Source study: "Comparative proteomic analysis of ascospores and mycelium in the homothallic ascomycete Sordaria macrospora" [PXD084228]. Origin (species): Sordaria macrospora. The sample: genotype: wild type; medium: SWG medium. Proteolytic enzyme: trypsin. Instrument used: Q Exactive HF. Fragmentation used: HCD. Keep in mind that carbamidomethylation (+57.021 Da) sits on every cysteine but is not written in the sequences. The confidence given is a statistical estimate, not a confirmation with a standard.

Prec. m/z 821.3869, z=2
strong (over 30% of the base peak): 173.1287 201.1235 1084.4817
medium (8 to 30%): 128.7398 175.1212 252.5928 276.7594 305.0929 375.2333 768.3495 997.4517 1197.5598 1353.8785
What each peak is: 173.1287 a2; 175.1212 y1; 201.1235 b2; 375.2333 y3; 768.3495 y6; 997.4517 y8; 1084.4817 y9; 1197.5598 y10
First choice: SLEDLSTQYDDTVR - 99%
Molecular formula: C68H108N18O29; Calculated mass: 1640.7530 Da; Precursor error: +3.8 ppm; Protein: DNA-directed RNA polymerase subunit (SMACR_06162, A0A8S8ZRC5); Protein positions: 851-864; Protein's organism: Sordaria macrospora; Neutral mass: 1640.759 Da